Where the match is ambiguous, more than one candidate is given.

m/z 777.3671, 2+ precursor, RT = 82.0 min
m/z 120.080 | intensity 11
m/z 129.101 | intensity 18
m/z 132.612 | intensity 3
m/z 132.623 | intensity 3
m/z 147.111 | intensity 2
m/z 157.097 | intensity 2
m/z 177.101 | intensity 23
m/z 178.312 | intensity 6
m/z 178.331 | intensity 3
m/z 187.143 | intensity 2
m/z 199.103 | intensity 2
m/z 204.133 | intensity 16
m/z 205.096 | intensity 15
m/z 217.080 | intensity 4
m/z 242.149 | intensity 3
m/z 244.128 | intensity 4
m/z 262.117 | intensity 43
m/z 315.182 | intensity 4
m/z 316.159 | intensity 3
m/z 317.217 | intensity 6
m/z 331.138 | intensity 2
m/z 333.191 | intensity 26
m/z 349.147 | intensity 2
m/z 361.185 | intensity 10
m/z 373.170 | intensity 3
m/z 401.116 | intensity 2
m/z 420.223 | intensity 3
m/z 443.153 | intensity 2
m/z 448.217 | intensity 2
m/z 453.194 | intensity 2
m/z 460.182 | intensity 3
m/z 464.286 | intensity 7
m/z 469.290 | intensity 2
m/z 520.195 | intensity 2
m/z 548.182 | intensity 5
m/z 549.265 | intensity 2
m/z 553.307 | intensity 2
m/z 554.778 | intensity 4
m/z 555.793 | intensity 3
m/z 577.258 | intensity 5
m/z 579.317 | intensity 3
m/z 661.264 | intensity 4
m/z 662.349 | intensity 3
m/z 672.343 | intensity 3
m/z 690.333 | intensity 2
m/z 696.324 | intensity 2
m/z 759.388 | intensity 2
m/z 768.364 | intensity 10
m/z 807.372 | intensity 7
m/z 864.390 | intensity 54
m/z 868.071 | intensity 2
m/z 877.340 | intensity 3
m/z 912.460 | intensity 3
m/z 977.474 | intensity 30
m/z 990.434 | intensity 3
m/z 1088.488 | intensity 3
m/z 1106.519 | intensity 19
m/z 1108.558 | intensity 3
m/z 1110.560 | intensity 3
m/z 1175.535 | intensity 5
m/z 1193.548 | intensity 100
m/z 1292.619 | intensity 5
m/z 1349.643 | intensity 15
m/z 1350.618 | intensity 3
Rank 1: GFGVSEIGC[Nethylmaleimide]DFIGK
Reliability: 99%
Chemical formula: C70H104N16O22S; Calculated mass: 1552.7232 Da; Error: -2.3 ppm; Backbone bonds with an ion: 12 of 13; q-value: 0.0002
Peak assignments:
m/z 120.080 | intensity 11 | annotation immonium F
m/z 129.101 | intensity 18 | annotation y1-H2O+
m/z 132.612 | intensity 3 | annotation ?
m/z 132.623 | intensity 3 | annotation ?
m/z 147.111 | intensity 2 | annotation y1+
m/z 157.097 | intensity 2 | annotation int GV
m/z 177.101 | intensity 23 | annotation a2+
m/z 178.312 | intensity 6 | annotation ?
m/z 178.331 | intensity 3 | annotation ?
m/z 187.143 | intensity 2 | annotation ?
m/z 199.103 | intensity 2 | annotation ?
m/z 204.133 | intensity 16 | annotation y2+
m/z 205.096 | intensity 15 | annotation b2+
m/z 217.080 | intensity 4 | annotation int SE
m/z 242.149 | intensity 3 | annotation ?
m/z 244.128 | intensity 4 | annotation int GVS
m/z 262.117 | intensity 43 | annotation b3+
m/z 315.182 | intensity 4 | annotation ?
m/z 316.159 | intensity 3 | annotation ?
m/z 317.217 | intensity 6 | annotation y3+
m/z 331.138 | intensity 2 | annotation ?
m/z 333.191 | intensity 26 | annotation a4+
m/z 349.147 | intensity 2 | annotation ?
m/z 361.185 | intensity 10 | annotation b4+
m/z 373.170 | intensity 3 | annotation int GVSE
m/z 401.116 | intensity 2 | annotation ?
m/z 420.223 | intensity 3 | annotation a5+
m/z 443.153 | intensity 2 | annotation ?
m/z 448.217 | intensity 2 | annotation b5+
m/z 453.194 | intensity 2 | annotation ?
m/z 460.182 | intensity 3 | annotation ?
m/z 464.286 | intensity 7 | annotation y4+
m/z 469.290 | intensity 2 | annotation ?
m/z 520.195 | intensity 2 | annotation ?
m/z 548.182 | intensity 5 | annotation int GC[Nethylmaleimide]DF
m/z 549.265 | intensity 2 | annotation a6+
m/z 553.307 | intensity 2 | annotation ?
m/z 554.778 | intensity 4 | annotation ?
m/z 555.793 | intensity 3 | annotation ?
m/z 577.258 | intensity 5 | annotation b6+
m/z 579.317 | intensity 3 | annotation y5+
m/z 661.264 | intensity 4 | annotation ?
m/z 662.349 | intensity 3 | annotation a7+
m/z 672.343 | intensity 3 | annotation b7-H2O+
m/z 690.333 | intensity 2 | annotation b7+
m/z 696.324 | intensity 2 | annotation ?
m/z 759.388 | intensity 2 | annotation ?
m/z 768.364 | intensity 10 | annotation p-H2O++
m/z 807.372 | intensity 7 | annotation y6+
m/z 864.390 | intensity 54 | annotation y7+
m/z 868.071 | intensity 2 | annotation ?
m/z 877.340 | intensity 3 | annotation ?
m/z 912.460 | intensity 3 | annotation ?
m/z 977.474 | intensity 30 | annotation y8+
m/z 990.434 | intensity 3 | annotation ?
m/z 1088.488 | intensity 3 | annotation y9-H2O+
m/z 1106.519 | intensity 19 | annotation y9+
m/z 1108.558 | intensity 3 | annotation ?
m/z 1110.560 | intensity 3 | annotation ?
m/z 1175.535 | intensity 5 | annotation y10-H2O+
m/z 1193.548 | intensity 100 | annotation y10+
m/z 1292.619 | intensity 5 | annotation y11+
m/z 1349.643 | intensity 15 | annotation y12+
m/z 1350.618 | intensity 3 | annotation b12+

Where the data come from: The study covers Yarrowia lipolytica and Rhodotorula toruloides. Conditions of this sample: strain: IFO0880; material: cells; method: label-free data-dependent acquisition, Orbitrap Fusion Lumos. Cleaved with trypsin. Fragmented using HCD.